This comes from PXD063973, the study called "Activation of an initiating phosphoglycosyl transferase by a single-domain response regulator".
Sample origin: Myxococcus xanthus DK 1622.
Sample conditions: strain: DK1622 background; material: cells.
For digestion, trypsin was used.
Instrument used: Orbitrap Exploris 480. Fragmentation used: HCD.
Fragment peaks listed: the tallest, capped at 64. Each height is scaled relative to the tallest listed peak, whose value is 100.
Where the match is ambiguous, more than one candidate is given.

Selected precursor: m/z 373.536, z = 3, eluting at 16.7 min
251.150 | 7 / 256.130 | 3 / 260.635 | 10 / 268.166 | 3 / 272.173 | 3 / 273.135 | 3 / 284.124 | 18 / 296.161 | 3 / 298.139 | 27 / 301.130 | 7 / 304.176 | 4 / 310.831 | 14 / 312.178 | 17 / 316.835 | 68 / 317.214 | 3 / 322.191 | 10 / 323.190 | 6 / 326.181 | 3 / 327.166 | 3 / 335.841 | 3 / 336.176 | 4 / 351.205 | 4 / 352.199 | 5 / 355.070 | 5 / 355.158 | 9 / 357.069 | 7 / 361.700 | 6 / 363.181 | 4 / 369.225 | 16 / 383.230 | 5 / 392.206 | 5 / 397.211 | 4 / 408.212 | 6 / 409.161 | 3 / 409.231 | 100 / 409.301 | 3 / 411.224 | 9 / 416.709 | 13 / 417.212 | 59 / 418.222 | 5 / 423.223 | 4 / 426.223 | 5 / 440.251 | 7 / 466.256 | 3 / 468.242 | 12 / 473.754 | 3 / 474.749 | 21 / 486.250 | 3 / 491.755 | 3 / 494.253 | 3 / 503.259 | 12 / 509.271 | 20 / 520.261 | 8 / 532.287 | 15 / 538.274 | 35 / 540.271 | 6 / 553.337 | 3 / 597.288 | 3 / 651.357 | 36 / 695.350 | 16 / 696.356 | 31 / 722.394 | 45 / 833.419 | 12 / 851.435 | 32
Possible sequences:
#1 LGPEALEPHR (0.99)
PTMs: none
Chemical formula: C49H79N15O15
Explained intensity: 62%
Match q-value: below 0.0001
Residues the ladder does not order: H9-R10
Assignments: 409.231 y3 | 316.835 y8^3+ | 722.394 y6 | 651.357 y5 | 538.274 y4 | 851.435 y7 | 298.139 internal PEA | 474.749 y8^2+ | 284.124 internal GPE | 312.178 y2 | 503.259 y9^2+ | 468.242 b5 | 833.419 y7-H2O | 260.635 y4-H2O^2+ | 355.158 internal GPEA | 411.224 internal PEAL | 520.261 y4-H2O | 440.251 a5 | 361.700 y6^2+ | 392.206 y3-NH3 | 426.223 y7^2+ | 397.211 b4 | 494.253 y9-H2O^2+ | 326.181 y5^2+ | 335.841 y9^3+ | 268.166 b3